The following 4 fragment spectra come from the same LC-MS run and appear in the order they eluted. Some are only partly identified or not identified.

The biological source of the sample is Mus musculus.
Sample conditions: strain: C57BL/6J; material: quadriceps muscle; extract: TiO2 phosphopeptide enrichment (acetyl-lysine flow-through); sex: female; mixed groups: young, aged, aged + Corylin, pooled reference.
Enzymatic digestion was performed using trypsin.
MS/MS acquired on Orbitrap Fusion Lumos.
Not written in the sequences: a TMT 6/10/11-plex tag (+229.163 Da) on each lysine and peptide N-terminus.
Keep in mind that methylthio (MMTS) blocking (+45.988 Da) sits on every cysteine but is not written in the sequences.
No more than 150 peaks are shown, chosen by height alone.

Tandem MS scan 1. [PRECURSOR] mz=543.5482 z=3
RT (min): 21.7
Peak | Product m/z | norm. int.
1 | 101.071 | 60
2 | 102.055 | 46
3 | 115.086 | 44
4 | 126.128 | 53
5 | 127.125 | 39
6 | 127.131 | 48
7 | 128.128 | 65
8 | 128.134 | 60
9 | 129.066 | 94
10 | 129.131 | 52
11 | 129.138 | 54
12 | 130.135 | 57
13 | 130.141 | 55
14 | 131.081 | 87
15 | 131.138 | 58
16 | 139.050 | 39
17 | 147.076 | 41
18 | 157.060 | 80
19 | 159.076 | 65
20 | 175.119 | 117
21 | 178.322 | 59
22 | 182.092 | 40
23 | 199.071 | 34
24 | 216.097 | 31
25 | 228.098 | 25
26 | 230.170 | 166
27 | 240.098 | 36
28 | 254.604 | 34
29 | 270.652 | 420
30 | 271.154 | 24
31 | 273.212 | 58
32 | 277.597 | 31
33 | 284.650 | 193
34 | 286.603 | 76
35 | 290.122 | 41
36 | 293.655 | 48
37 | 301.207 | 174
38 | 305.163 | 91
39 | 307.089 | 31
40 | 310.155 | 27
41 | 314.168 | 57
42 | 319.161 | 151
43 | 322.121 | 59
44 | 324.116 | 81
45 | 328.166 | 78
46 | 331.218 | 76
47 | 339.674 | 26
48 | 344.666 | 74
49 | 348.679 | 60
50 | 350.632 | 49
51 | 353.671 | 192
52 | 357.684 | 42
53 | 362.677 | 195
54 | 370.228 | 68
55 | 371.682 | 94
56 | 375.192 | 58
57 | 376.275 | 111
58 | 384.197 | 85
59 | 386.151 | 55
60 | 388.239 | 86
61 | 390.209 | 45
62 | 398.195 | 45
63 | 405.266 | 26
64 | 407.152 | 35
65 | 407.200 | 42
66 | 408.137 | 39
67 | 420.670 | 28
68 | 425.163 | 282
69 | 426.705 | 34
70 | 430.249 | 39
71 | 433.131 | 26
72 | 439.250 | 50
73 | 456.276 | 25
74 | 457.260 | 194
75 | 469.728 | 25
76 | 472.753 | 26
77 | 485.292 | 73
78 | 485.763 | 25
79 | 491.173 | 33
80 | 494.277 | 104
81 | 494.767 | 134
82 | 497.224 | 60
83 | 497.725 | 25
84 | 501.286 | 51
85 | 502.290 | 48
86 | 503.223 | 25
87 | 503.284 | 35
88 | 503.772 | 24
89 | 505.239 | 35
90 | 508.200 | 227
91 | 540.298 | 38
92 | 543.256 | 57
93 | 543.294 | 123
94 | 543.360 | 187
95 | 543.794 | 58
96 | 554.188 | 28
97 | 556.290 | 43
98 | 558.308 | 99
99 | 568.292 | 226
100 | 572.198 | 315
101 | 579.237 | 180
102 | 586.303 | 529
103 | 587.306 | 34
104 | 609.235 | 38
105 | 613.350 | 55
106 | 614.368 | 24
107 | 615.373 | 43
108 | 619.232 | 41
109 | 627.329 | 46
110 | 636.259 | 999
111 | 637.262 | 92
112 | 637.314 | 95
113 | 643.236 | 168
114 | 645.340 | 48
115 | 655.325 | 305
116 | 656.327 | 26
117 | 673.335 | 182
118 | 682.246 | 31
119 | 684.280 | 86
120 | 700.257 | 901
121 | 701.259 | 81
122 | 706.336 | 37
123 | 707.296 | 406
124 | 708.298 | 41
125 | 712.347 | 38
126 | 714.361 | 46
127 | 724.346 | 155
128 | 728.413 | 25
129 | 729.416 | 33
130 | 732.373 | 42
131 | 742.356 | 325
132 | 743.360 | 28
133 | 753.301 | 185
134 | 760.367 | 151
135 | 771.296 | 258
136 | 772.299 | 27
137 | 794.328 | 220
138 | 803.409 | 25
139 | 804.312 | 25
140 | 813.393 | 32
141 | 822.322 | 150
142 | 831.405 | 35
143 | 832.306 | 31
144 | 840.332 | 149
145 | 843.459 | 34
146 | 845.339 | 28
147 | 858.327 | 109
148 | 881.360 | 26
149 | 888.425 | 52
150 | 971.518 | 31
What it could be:
1. ASS(+79.97)Q(+0.98)SSAGAM(+15.99)TCR, 0.90
PTMs: phosphorylation on S3, deamidation on Q4 and oxidation on M10
Fragment ions:
mz,ion
175.119,y1 +R
324.116,y2 +C
425.163,y3 +T
572.198,y4 +M(+15.99)
286.603,y4 2+
643.236,y5 +A
322.121,y5 2+
700.257,y6 +G
350.632,y6 2+
771.296,y7 +A
386.151,y7 2+
858.327,y8 +S
301.207,b1 +A
388.239,b2 +S
684.280,b4 +S(+79.97)Q(+0.98)
307.089,y2-NH3
407.152,y3-H2O
408.137,y3-NH3
508.200,y4-CH4SO
554.188,y4-H2O
254.604,y4-CH4SO 2+
277.597,y4-H2O 2+
579.237,y5-CH4SO
290.122,y5-CH4SO 2+
636.259,y6-CH4SO
682.246,y6-H2O
707.296,y7-CH4SO
794.328,y8-CH4SO
881.360,y9-CH4SO
370.228,b2-H2O
457.260,b3-H3PO4
586.303,b4-H3PO4
673.335,b5-H3PO4
753.301,b5-H2O
760.367,b6-H3PO4
840.332,b6-H2O
831.405,b7-H3PO4
888.425,b8-H3PO4
273.212,a1
216.097,internal SAG
230.170,tag ion
126.128,tag reporter
127.125,tag reporter
127.131,tag reporter
128.128,tag reporter
128.134,tag reporter
129.131,tag reporter
129.138,tag reporter
130.135,tag reporter
130.141,tag reporter
131.138,tag reporter
587.306,b4-H3PO4 isotope
637.262,y6-CH4SO isotope
701.259,y6 isotope
708.298,y7-CH4SO isotope
772.299,y7 isotope

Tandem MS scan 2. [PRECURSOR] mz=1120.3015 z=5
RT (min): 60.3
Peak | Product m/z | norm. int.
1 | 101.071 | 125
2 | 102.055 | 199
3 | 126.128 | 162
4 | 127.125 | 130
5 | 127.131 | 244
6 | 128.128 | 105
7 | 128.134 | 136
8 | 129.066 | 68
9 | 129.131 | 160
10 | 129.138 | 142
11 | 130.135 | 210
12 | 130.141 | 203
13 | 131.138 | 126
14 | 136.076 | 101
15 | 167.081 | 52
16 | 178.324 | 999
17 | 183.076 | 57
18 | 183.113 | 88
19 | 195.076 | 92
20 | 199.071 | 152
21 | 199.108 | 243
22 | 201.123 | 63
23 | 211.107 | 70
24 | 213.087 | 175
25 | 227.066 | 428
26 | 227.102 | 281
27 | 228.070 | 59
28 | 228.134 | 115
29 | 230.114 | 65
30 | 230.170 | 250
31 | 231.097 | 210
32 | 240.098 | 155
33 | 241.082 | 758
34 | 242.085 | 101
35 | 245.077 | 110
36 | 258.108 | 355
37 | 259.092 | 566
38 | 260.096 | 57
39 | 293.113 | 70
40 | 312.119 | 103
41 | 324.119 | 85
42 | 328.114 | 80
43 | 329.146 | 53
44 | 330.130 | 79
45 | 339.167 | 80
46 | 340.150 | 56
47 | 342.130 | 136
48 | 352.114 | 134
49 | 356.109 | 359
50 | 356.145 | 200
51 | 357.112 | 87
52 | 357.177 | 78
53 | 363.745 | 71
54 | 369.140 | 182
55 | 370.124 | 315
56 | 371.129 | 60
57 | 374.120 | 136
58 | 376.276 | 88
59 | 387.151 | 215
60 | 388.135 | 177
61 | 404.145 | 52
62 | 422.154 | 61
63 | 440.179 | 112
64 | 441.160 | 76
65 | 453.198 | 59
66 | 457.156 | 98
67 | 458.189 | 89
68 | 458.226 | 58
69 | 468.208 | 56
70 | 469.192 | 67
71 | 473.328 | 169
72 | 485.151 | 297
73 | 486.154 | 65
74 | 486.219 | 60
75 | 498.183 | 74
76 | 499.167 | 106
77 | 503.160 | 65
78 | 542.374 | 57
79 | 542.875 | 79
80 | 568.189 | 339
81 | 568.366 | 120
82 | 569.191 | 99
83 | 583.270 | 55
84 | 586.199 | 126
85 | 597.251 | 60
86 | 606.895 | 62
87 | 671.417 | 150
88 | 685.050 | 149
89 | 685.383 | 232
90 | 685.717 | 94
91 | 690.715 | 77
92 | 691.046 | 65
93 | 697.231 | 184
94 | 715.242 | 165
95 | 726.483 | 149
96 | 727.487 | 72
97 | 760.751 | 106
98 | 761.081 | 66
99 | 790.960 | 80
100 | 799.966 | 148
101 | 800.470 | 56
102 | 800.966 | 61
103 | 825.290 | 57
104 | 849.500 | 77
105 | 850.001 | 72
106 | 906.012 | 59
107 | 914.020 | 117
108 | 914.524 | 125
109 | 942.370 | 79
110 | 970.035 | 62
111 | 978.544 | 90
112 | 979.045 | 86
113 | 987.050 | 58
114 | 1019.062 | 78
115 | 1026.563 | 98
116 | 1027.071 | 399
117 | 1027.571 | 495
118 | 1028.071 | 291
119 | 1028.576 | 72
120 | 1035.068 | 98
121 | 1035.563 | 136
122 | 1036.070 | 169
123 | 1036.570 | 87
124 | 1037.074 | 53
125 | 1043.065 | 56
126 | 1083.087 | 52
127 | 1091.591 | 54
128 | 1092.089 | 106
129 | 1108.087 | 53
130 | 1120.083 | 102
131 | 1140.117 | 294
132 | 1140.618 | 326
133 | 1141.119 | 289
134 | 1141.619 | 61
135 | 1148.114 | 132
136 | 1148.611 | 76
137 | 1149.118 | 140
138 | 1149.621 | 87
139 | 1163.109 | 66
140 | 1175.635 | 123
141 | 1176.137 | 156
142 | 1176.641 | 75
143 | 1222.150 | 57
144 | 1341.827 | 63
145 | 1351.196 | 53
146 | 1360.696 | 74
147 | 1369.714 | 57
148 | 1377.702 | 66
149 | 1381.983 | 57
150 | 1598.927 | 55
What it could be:
1. M(+15.99)S(+79.97)DEETEQVEEQYEEEEEAQEEEVQEEEEVQEEEKPRPK via the M+2 peak, 0.45
2. M(+15.99)SDEET(+79.97)EQVEEQYEEEEEAQEEEVQEEEEVQEEEKPRPK via the M+2 peak, 0.25
3. M(+15.99)SDEETEQVEEQY(+79.97)EEEEEAQEEEVQEEEEVQEEEKPRPK via the M+2 peak, 0.15
Same sequence; the site is what is uncertain.
Fragment ions for the first candidate:
mz,ion
376.276,y1 +K
473.328,y2 +P
726.483,y4 +PR
363.745,y4 2+
542.374,y5 2+ +K
606.895,y6 2+ +E
1341.827,y7 +E
671.417,y7 2+
1598.927,y9 +QE
799.966,y9 2+
849.500,y10 2+ +V
914.020,y11 2+ +E
978.544,y12 2+ +E
1043.065,y13 2+ +E
790.960,y9-H2O 2+
970.035,y12-NH3 2+
1163.109,y15-NH3 2+
101.071,imm(Q)
102.055,imm(E)
136.076,imm(Y)
230.170,tag ion
126.128,tag reporter
127.125,tag reporter
127.131,tag reporter
128.128,tag reporter
128.134,tag reporter
129.131,tag reporter
129.138,tag reporter
130.135,tag reporter
130.141,tag reporter
131.138,tag reporter
542.875,y5 2+ isotope
727.487,y4 isotope
800.470,y9 2+ isotope
800.966,y9 2+ 2nd isotope
850.001,y10 2+ isotope
914.524,y11 2+ isotope
979.045,y12 2+ isotope

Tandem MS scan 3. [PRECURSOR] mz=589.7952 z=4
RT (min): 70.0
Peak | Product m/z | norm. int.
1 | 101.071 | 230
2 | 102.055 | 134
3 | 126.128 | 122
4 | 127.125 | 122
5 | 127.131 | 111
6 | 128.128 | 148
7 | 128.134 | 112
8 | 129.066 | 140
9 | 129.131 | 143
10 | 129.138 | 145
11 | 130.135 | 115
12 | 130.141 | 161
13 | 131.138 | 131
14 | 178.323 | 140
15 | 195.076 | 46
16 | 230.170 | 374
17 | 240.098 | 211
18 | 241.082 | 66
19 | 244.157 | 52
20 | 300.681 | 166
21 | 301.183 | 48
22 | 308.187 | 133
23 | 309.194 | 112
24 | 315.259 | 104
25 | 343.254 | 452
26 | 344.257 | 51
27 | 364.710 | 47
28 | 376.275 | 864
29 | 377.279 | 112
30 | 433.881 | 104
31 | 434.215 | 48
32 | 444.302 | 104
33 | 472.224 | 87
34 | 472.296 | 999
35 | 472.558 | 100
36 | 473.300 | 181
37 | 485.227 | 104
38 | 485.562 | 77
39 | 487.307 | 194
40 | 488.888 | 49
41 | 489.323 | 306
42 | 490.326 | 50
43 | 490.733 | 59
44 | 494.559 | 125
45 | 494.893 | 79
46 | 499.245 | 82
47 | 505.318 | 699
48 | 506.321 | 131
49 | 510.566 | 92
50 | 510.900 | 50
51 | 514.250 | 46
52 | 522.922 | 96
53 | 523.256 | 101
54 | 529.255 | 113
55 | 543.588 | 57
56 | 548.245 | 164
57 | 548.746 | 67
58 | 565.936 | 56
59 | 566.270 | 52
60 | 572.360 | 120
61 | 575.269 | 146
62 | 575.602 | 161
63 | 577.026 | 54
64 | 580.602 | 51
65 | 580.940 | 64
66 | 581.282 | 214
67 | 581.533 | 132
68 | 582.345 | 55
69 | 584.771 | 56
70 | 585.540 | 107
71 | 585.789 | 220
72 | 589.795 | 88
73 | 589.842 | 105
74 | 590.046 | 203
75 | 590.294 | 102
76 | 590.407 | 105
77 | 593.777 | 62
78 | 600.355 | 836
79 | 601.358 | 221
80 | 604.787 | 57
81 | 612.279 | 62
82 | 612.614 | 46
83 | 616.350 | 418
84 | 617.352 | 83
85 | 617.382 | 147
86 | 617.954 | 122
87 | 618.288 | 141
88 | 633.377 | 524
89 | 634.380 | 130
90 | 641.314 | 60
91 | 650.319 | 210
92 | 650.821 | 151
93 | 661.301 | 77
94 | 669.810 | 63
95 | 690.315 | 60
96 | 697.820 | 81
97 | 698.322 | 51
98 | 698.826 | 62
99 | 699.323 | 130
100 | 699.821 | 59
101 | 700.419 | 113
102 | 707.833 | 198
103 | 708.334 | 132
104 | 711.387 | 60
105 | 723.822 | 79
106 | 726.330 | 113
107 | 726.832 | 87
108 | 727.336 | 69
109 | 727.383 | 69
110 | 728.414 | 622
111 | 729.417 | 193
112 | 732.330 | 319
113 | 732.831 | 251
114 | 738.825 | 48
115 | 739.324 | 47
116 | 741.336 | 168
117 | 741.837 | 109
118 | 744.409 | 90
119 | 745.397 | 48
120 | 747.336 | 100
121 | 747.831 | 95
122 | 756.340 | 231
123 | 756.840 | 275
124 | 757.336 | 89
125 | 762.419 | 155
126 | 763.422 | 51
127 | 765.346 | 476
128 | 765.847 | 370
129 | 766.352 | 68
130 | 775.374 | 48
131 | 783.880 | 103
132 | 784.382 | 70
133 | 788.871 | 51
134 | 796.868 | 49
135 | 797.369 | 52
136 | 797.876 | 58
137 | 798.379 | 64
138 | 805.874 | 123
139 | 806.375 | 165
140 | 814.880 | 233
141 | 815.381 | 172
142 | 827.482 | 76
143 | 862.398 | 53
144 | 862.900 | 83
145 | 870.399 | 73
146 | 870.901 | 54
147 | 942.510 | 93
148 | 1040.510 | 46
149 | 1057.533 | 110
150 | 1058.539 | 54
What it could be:
1. LEQQVDDLEGSLEQEK plus a calcium ion in place of two protons (+37.947 Da), site not determined, 0.90
Fragment ions:
mz,ion
376.275,y1 +K
505.318,y2 +E
633.377,y3 +Q
762.419,y4 +E
593.777,y8 2+
650.319,y9 2+ +L
707.833,y10 2+ +D
765.346,y11 2+ +D
814.880,y12 2+ +V
343.254,b1 +L
472.296,b2 +E
600.355,b3 +Q
728.414,b4 +Q
827.482,b5 +V
942.510,b6 +D
1057.533,b7 +D
487.307,y2-H2O
244.157,y2-H2O 2+
616.350,y3-NH3
308.187,y3-H2O 2+
744.409,y4-H2O
745.397,y4-NH3
584.771,y8-H2O 2+
641.314,y9-H2O 2+
699.323,y10-NH3 2+
756.340,y11-H2O 2+
805.874,y12-H2O 2+
870.399,y13-NH3 2+
582.345,b3-H2O
711.387,b4-NH3
1040.510,b7-NH3
315.259,a1
444.302,a2
572.360,a3
700.419,a4
585.540,precursor-NH3 4+
589.795,precursor 4+
101.071,imm(Q)
102.055,imm(E)
230.170,tag ion
126.128,tag reporter
127.125,tag reporter
127.131,tag reporter
128.128,tag reporter
128.134,tag reporter
129.131,tag reporter
129.138,tag reporter
130.135,tag reporter
130.141,tag reporter
131.138,tag reporter
344.257,b1 isotope
377.279,y1 isotope
473.300,b2 isotope
506.321,y2 isotope
585.789,precursor-NH3 4+ isotope
590.046,precursor 4+ isotope
590.294,precursor 4+ 2nd isotope
601.358,b3 isotope
617.352,y3-NH3 isotope
634.380,y3 isotope
650.821,y9 2+ isotope
699.821,y10-NH3 2+ isotope
708.334,y10 2+ isotope
729.417,b4 isotope
756.840,y11-H2O 2+ isotope
757.336,y11-H2O 2+ 2nd isotope
763.422,y4 isotope
765.847,y11 2+ isotope
766.352,y11 2+ 2nd isotope
806.375,y12-H2O 2+ isotope
815.381,y12 2+ isotope
870.901,y13-NH3 2+ isotope
1058.539,b7 isotope

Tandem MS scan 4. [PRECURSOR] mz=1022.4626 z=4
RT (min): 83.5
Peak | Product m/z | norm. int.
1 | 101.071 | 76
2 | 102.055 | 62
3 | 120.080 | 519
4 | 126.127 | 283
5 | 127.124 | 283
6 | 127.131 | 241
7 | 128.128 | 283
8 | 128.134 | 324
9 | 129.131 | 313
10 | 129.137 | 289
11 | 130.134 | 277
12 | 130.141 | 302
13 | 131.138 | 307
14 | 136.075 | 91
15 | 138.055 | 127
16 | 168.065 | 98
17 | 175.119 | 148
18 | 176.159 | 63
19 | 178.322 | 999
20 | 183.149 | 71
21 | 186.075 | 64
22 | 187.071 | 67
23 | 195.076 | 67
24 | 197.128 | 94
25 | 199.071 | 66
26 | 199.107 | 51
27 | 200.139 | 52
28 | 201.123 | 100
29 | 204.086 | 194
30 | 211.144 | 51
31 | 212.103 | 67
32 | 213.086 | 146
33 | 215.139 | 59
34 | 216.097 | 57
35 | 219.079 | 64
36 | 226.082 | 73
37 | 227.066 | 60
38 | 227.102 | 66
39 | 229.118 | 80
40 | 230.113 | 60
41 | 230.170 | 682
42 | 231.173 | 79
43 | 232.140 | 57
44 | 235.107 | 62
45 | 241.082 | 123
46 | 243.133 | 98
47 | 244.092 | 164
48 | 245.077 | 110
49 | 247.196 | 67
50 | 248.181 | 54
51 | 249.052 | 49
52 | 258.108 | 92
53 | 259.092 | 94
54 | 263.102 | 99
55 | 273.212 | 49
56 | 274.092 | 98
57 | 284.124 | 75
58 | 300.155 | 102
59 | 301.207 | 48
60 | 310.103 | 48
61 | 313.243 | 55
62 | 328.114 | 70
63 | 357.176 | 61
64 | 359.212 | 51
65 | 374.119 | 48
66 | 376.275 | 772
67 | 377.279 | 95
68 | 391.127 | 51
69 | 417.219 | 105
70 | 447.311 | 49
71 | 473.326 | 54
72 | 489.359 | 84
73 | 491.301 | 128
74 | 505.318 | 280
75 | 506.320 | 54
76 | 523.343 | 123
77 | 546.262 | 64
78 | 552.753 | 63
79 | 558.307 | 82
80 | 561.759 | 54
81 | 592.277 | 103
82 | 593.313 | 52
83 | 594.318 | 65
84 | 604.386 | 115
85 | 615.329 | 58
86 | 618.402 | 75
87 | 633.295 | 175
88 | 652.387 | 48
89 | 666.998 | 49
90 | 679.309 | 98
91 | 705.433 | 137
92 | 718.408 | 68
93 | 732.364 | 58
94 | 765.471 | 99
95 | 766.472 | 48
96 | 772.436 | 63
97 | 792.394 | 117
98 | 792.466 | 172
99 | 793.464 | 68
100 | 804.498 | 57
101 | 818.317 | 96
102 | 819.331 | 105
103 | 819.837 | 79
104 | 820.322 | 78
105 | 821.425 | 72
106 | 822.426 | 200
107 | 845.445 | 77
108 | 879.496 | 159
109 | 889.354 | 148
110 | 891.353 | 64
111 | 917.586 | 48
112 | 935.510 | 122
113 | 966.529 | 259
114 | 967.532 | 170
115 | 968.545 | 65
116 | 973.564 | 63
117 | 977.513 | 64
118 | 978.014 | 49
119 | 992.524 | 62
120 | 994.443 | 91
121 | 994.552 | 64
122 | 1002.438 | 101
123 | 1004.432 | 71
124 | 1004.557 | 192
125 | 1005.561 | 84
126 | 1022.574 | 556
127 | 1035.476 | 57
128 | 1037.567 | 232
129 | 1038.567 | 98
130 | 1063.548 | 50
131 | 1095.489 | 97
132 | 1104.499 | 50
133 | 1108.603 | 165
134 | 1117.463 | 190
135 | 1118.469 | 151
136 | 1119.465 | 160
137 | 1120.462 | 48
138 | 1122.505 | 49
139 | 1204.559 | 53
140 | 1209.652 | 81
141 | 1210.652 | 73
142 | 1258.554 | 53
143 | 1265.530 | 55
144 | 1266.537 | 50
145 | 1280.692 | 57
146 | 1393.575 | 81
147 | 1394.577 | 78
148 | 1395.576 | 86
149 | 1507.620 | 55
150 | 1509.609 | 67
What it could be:
1. CNVSLQDSVGELELFDVDTSQSGEYTCIVSNEAGR via the M+1 peak, 0.85
PTMs: only the fixed ones; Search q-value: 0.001
Fragment ions:
mz,ion
175.119,y1 +R
232.140,y2 +G
546.262,y5 +NEA
633.295,y6 +S
732.364,y7 +V
845.445,y8 +I
994.443,y9 +C
1095.489,y10 +T
1258.554,y11 +Y
592.277,b3 +CNV
679.309,b4 +S
792.394,b5 +L
1035.476,b7 +QD
1122.505,b8 +S
1104.499,b8-H2O
1204.559,b9-NH3
101.071,imm(Q)
102.055,imm(E)
120.080,imm(F)
136.075,imm(Y)
230.170,tag ion
126.127,tag reporter
127.124,tag reporter
127.131,tag reporter
128.128,tag reporter
128.134,tag reporter
129.131,tag reporter
129.137,tag reporter
130.134,tag reporter
130.141,tag reporter
131.138,tag reporter
231.173,tag ion isotope